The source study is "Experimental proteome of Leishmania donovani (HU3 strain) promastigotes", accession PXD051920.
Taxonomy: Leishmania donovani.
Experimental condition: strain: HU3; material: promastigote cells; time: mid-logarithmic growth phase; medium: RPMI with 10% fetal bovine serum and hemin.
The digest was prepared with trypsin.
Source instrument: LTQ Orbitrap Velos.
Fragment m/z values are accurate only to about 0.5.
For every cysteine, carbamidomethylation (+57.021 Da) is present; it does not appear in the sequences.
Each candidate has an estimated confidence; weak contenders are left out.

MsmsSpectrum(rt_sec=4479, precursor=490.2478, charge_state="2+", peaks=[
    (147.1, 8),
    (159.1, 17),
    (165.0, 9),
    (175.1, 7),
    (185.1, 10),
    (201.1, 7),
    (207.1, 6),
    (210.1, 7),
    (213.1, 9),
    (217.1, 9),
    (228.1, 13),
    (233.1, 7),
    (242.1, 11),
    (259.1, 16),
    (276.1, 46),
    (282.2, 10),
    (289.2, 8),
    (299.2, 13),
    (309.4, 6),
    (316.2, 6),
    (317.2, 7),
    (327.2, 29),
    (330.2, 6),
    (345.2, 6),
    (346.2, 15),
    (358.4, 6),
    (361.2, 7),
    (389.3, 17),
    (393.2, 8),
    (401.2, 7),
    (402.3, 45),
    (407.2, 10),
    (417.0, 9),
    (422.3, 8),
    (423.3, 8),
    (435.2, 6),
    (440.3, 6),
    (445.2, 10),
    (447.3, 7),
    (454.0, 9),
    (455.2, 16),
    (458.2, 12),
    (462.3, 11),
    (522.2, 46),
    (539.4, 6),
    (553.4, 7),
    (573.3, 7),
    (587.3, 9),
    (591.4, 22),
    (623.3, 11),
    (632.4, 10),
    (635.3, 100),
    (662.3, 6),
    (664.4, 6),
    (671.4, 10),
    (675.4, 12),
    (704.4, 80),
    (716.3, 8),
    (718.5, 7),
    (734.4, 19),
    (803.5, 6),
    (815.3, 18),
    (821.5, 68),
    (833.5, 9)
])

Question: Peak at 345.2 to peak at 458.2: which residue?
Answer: The distance between the peaks is 113.0, which fits the residue mass of leucine or isoleucine (L/I), 113.1.

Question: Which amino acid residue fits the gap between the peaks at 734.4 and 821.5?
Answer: Taking the difference yields 87.1, in agreement with serine (S), residue mass 87.0.

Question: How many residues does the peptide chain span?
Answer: Number of residues: 9.

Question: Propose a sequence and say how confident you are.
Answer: ASSVLDEMK [0.99]

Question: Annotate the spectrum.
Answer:
147.1 y1
159.1 b2
228.1 b3-H2O
317.2 a4
327.2 b4-H2O
345.2 b4
402.3 y7-H2O^2+
407.2 y3
440.3 b5-H2O
458.2 b5
522.2 y4
573.3 b6
635.3 y5
716.3 y6-H2O
734.4 y6
803.5 y7-H2O
821.5 y7
833.5 b8

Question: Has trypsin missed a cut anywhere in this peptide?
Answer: None present.

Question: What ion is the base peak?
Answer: The peak at m/z 635.3 is the ion y5, which here means the last 5 residues (LDEMK), charge 1+.